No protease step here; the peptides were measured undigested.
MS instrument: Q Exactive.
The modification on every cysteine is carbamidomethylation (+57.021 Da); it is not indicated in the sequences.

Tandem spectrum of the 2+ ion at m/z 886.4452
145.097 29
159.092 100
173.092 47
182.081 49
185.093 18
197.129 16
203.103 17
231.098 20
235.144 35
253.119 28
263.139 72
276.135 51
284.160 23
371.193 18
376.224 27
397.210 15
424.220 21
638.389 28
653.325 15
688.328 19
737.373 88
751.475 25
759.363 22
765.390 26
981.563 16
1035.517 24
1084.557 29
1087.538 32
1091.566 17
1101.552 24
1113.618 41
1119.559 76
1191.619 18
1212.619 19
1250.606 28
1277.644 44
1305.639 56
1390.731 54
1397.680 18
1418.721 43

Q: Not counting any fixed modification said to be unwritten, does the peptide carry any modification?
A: No.

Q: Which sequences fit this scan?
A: AAFQYRPPSTWLTAY - 0.99

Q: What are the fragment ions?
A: 182.08 (y1 +Y) | 253.12 (y2 +A) | 653.33 (y5 +WLT) | 1035.52 (y9) | 1191.62 (y10 +R) | 737.37 (b6) | 1119.56 (b10) | 1305.64 (b11 +W) | 1418.72 (b12 +L) | 1101.55 (b10-H2O) | 1091.57 (a10) | 1277.64 (a11) | 1390.73 (a12) | 159.09 (immonium W)

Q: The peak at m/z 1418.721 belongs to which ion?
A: m/z 1418.721 is identified as b12, representing the first 12 residues (AAFQYRPPSTWL), charge 1+.

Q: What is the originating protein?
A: Complement C3 (C3, Q2UVX4, Bos taurus), residues 1066 to 1080.